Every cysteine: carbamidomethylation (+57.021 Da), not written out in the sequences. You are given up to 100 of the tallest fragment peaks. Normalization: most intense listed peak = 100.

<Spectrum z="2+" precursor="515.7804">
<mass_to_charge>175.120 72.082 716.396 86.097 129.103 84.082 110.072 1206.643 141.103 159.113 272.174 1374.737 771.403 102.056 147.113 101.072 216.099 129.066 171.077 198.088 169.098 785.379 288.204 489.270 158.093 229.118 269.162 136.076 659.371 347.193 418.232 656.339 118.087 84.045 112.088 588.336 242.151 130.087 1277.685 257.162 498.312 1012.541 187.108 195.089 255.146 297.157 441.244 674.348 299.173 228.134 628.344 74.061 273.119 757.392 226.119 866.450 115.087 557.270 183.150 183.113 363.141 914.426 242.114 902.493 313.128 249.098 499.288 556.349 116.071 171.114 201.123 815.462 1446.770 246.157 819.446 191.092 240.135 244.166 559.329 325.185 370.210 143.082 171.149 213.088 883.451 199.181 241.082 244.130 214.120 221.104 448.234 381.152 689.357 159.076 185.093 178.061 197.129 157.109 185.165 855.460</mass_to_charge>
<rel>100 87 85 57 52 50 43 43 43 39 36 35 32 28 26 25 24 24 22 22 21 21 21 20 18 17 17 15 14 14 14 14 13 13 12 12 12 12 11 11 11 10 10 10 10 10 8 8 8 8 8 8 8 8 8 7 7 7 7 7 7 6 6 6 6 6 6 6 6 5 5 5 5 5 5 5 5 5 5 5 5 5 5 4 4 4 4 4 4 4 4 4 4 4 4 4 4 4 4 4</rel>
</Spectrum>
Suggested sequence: GASVGAVAAAEK
Estimated probability: 99%
Modified residues: none
Theoretical neutral mass: 1029.5455 Da
Matched intensity: 39%
From protein: Peptidase propeptide and YPEB domain protein (SRIMR7_12420, A0ABY3Z075)
Organism: Streptomyces rimosus
Observed mass: 1029.546 Da
Residues whose order the peaks leave open: G1-A2, A10-E11
Annotation:
- 72.082: immonium V
- 84.045: immonium E-18
- 84.082: immonium K-17
- 101.072: a2
- 102.056: immonium E
- 129.066: b2
- 129.103: y1-18
- 130.087: y1-17
- 147.113: y1
- 198.088: b3-18
- 214.120: internal AAA
- 216.099: b3
- 226.119: internal SVG-18
- 228.134: internal VGA
- 242.151: internal AVA
- 244.130: internal SVG
- 297.157: b4-18
- 299.173: internal GAVA
- 347.193: y3
- 418.232: y4
- 489.270: y5
- 588.336: y6
- 659.371: y7
- 716.396: y8
- 815.462: y9
- 866.450: b11-18
- 902.493: y10

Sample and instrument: Sample source (organism): Streptomyces rimosus subsp. rimosus. Proteolysis was carried out with trypsin. Instrument of acquisition: Q Exactive HF. The software merged each recognised isotope cluster into one peak at charge 1.